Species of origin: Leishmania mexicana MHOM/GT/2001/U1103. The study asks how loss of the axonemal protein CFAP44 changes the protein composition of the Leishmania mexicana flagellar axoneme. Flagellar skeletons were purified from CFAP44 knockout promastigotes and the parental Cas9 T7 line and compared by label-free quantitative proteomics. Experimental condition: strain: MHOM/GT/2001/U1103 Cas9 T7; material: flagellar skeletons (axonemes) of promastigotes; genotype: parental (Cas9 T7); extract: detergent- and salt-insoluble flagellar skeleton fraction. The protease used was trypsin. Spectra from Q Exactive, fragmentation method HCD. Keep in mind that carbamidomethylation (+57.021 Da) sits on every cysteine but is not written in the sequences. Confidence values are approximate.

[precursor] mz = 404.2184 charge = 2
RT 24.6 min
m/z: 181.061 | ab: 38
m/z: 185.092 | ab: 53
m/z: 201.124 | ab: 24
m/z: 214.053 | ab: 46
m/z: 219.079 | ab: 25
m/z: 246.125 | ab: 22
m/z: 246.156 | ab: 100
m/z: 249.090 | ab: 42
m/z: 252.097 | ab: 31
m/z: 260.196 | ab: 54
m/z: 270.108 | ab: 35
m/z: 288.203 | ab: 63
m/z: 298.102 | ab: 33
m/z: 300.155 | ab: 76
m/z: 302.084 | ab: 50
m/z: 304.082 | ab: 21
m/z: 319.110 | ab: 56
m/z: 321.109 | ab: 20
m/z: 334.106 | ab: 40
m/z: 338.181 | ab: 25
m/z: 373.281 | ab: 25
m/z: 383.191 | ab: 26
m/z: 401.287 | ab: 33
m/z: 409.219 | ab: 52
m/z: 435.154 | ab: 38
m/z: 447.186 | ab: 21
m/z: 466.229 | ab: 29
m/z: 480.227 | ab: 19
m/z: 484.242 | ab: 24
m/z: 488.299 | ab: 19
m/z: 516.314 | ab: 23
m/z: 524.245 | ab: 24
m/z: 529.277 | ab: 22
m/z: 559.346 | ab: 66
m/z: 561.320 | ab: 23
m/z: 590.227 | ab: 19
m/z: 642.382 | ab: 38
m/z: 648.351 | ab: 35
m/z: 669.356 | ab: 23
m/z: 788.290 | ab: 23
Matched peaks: 260.196 [y2 +IK]; 373.281 [y3 +L]; 559.346 [y5 +AD]; 249.090 [b2 +TM[Oxidation]]; 435.154 [b4 +AD]; 642.382 [y6-CH4SO]; 185.092 [b2-CH4SO]; 484.242 [b5-CH4SO]
Putative peptide: TM[Oxidation]ADLIK
P(correct): 99%
PTMs: oxidation on M2
Theoretical neutral mass: 806.4208 Da
Backbone bonds with an ion: 3 of 6
Protein's organism: Leishmania mexicana
Observed mass: 806.422 Da